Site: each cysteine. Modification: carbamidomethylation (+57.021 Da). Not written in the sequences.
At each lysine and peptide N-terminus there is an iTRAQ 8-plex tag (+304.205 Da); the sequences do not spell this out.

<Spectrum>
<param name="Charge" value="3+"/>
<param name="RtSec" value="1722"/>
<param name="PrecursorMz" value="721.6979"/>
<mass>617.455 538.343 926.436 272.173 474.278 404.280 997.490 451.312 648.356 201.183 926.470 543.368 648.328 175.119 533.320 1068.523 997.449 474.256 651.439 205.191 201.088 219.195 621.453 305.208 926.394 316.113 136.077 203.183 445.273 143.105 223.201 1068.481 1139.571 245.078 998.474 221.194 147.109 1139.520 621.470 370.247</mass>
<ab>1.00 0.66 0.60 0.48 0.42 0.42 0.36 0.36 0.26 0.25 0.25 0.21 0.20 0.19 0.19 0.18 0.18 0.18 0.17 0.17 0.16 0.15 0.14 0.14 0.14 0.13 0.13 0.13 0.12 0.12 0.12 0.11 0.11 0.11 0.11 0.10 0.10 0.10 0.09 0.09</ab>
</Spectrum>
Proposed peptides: {"VEDYDAAEDAELSK": "99%"}
Modified residues: only the fixed ones
Elemental formula: C79[13C]14H147N21[15N]2O35
Calculated monoisotopic mass: 2162.0840 Da
Backbone bonds with an ion: 9 of 13
Source protein: Ig-like domain-containing protein (BCAM, A0ABI7Y6U1)
Location: 332-345
Organism: Felis catus
Precursor neutral mass: 2162.072 Da
Residues whose order the peaks leave open: Y4-D5, E8-E11
Ions assigned: 136.077 (imm Y) | 316.113 (int(AED)) | 404.280 (b1) | 451.312 (y1) | 533.320 (b2) | 538.343 (y2) | 648.356 (b3) | 651.439 (y3) | 926.436 (b5) | 997.490 (b6) | 1068.523 (b7)

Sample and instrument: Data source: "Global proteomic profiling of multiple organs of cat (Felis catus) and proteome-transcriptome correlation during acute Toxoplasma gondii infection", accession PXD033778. Species: Felis catus. Sample details: time: 7 days post-infection. Digested with trypsin. Tandem mass spectra were obtained on TripleTOF 5600.